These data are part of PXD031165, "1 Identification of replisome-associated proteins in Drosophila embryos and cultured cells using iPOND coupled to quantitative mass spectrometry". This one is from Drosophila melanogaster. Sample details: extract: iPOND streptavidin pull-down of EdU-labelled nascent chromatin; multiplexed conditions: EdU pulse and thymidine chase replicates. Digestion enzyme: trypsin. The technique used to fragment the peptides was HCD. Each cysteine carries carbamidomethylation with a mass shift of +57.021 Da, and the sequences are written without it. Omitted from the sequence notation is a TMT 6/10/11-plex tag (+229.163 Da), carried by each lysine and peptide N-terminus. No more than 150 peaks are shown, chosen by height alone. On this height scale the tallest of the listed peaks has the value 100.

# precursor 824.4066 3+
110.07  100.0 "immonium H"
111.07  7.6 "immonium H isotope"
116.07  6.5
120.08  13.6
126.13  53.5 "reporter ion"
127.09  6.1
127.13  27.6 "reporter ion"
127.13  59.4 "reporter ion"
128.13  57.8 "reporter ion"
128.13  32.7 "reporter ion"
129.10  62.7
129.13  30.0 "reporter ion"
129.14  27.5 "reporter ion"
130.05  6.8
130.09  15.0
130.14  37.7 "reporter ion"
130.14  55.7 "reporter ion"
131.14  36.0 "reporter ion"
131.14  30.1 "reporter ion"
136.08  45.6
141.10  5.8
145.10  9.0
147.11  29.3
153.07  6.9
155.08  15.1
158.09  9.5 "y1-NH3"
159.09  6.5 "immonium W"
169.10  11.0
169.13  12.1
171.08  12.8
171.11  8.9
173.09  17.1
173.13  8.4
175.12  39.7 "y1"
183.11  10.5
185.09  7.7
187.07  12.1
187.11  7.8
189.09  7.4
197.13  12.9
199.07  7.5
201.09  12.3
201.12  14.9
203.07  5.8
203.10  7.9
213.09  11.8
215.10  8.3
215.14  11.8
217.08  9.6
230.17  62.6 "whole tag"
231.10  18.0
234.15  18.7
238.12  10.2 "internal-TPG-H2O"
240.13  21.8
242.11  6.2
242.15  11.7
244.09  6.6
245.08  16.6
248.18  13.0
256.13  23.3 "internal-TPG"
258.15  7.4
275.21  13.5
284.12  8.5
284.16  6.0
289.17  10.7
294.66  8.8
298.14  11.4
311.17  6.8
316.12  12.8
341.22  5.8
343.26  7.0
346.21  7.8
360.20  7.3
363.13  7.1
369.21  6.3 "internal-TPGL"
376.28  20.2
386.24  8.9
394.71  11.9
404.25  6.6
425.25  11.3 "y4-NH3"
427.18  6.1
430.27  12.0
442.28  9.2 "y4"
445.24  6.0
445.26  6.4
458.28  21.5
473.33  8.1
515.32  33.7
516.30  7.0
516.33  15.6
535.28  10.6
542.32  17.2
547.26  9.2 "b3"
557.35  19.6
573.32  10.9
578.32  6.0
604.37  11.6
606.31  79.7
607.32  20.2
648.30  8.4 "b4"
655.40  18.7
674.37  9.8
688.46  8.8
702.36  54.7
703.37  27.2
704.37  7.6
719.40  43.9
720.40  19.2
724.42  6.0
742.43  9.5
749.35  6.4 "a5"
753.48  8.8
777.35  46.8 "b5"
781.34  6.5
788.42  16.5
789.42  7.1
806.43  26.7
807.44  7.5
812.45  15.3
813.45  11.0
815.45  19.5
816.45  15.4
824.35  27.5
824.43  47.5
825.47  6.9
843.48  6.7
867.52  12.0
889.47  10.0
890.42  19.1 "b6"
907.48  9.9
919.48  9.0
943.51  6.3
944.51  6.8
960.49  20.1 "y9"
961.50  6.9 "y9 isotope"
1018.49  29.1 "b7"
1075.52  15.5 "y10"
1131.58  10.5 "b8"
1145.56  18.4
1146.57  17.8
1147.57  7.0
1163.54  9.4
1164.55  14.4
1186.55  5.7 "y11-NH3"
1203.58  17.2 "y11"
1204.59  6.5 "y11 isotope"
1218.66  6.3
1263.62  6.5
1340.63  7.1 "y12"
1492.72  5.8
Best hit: SDDTEIQLHQDGSWSTPGLR [0.99]
Modified residues: only the fixed ones; Molecular formula: C102[13C]4H164N29[15N]O38; Calculated mass: 2470.1927 Da; Precursor mass error: +2.1 ppm; Explained intensity: 37%; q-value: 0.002; Observed mass: 2470.198 Da; Residues the ladder does not order: S1-D3, G12-T16, P17-L19